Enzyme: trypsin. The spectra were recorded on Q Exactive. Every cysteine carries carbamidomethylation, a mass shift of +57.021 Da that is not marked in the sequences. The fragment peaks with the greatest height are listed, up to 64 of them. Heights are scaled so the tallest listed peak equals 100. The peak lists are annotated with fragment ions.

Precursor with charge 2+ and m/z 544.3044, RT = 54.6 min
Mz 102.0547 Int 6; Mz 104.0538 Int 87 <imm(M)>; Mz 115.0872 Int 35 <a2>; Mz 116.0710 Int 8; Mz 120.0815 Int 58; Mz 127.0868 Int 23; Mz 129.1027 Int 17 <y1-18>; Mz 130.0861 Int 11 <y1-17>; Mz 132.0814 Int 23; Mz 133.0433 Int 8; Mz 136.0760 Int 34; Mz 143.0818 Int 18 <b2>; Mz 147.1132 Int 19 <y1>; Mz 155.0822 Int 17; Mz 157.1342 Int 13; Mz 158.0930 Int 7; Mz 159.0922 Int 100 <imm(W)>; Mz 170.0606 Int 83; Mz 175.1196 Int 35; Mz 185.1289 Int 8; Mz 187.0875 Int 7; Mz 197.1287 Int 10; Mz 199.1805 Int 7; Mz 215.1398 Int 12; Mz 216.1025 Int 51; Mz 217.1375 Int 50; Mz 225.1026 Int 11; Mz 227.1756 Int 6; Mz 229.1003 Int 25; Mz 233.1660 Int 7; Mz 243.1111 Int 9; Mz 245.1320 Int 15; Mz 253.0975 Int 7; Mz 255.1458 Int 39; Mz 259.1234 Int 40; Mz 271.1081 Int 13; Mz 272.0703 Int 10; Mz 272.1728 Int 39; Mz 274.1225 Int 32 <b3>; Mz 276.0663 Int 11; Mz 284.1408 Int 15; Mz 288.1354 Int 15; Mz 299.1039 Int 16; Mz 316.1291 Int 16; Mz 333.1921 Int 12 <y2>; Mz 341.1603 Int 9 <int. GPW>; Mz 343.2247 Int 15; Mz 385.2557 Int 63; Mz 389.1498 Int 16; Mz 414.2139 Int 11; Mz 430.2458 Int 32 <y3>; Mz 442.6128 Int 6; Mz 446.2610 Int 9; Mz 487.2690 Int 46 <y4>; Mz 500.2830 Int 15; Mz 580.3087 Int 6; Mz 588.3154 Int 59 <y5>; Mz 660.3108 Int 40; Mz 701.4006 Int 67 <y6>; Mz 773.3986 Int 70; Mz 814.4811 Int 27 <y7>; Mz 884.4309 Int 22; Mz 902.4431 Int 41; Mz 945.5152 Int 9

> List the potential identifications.
AAMIITGPWK
Confidence: secure, 99%

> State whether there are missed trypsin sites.
Zero.